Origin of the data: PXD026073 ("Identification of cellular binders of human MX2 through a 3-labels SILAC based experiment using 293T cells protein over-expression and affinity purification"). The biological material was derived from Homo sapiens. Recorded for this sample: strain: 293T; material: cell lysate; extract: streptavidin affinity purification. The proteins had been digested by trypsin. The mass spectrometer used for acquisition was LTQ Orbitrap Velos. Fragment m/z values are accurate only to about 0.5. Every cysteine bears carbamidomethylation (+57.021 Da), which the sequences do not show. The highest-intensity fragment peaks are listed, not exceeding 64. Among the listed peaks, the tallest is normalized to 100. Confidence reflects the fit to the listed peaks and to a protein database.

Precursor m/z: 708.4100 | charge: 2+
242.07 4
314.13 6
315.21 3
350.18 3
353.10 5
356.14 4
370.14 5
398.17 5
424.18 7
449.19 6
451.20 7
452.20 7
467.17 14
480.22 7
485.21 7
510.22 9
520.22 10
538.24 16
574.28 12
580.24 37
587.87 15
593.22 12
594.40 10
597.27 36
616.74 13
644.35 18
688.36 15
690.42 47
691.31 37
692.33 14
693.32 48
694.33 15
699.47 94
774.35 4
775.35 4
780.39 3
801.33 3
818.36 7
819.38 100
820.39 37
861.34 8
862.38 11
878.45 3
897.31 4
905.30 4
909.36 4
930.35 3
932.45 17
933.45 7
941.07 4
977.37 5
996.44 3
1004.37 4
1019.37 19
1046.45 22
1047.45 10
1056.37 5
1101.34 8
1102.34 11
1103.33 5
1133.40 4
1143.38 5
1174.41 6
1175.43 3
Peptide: GALQNIIPASTGAAK[+4.0251]
Posterior probability: 0.99
Mods: a SILAC label on K15
Precursor error: -1.9 ppm
Matched intensity: 62%
Cleavages seen: 8 of 14
Protein: Glyceraldehyde-3-phosphate dehydrogenase (GAPDH, P04406)
Organism: Homo sapiens
Interpreted peaks:
242.07 4 b3
314.13 6 none
315.21 3 none
350.18 3 y4
353.10 5 b4-NH3
356.14 4 none
370.14 5 b4
398.17 5 none
424.18 7 none
449.19 6 none
451.20 7 y5
452.20 7 none
467.17 14 b5-NH3
480.22 7 none
485.21 7 none
510.22 9 none
520.22 10 y6-H2O
538.24 16 y6
574.28 12 none
580.24 37 b6-NH3
587.87 15 y12^2
593.22 12 none
594.40 10 none
597.27 36 b6
616.74 13 none
644.35 18 y13^2
688.36 15 y8-H2O
690.42 47 none
691.31 37 none
692.33 14 none
693.32 48 b7-NH3
694.33 15 b7-NH3 13C
699.47 94 prec-H2O^2
774.35 4 none
775.35 4 none
780.39 3 none
801.33 3 y9-H2O
818.36 7 none
819.38 100 y9
820.39 37 y9 13C
861.34 8 b9-NH3
862.38 11 none
878.45 3 b9
897.31 4 none
905.30 4 none
909.36 4 none
930.35 3 none
932.45 17 y10
933.45 7 y10 13C
941.07 4 none
977.37 5 none
996.44 3 none
1004.37 4 none
1019.37 19 none
1046.45 22 y11
1047.45 10 y11 13C
1056.37 5 none
1101.34 8 none
1102.34 11 none
1103.33 5 none
1133.40 4 none
1143.38 5 none
1174.41 6 none
1175.43 3 none